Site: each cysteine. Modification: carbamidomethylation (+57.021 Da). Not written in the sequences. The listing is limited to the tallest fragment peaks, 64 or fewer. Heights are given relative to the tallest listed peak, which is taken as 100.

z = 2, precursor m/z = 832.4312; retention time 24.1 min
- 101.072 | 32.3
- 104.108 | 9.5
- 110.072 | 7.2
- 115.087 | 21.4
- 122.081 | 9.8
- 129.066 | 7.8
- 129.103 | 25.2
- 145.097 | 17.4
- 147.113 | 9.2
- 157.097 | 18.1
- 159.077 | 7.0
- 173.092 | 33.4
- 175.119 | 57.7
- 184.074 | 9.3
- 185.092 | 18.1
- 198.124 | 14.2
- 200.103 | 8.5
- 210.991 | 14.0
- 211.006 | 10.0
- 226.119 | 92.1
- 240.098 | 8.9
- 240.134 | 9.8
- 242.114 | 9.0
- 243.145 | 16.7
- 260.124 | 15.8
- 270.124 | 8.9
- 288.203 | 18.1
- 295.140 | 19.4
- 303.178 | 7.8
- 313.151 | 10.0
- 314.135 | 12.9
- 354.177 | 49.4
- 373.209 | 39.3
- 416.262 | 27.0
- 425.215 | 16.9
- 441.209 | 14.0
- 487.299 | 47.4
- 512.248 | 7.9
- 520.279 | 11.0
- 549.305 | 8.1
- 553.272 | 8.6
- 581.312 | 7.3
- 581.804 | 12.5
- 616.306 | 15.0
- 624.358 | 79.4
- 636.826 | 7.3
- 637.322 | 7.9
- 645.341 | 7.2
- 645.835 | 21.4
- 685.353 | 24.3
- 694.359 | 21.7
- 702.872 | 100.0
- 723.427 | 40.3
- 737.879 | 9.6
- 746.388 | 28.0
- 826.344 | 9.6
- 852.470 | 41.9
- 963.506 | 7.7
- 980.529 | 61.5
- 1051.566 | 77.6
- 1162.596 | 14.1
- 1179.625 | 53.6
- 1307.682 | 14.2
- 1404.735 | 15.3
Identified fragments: 175.119: y1, 288.203: y2, 416.262: y3, 487.299: y4, 624.358: y5, 723.427: y6, 852.470: y7, 980.529: y8, 1051.566: y9, 1179.625: y10, 1307.682: y11, 1404.735: y12, 702.872: y12++, 746.388: y13++, 173.092: b2, 260.124: b3, 963.506: y8-NH3, 1162.596: y10-NH3, 581.312: y10-H2O++, 581.804: y10-NH3++, 645.341: y11-H2O++, 645.835: y11-NH3++, 694.359: y12-NH3++, 737.879: y13-NH3++, 242.114: b3-H2O, 145.097: a2, 157.097: internal SP-CO, 159.077: internal AS, 185.092: internal SP, 198.124: internal PQ-CO, 200.103: internal QA, 226.119: internal PQ, 295.140: internal SPQ-H2O, 313.151: internal SPQ, 354.177: internal PQQ, 425.215: internal PQQA, 441.209: internal SPQQ, 553.272: internal PQQAQ, 101.072: Q immonium, 110.072: H immonium
Candidate: TASPQQAQEVHAQLR, 99%
Modified residues: none
Molecular formula: C69H114N24O24
Monoisotopic mass: 1662.8438 Da
Intensity explained: 79%
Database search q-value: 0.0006
Neutral mass: 1662.848 Da
Residues the ladder does not order: T1-A2

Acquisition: The sample is from Macrostomum lignano. Recorded for this sample: strain: DV1. The digesting enzyme was trypsin. Which instrument and fragmentation? Q Exactive and HCD.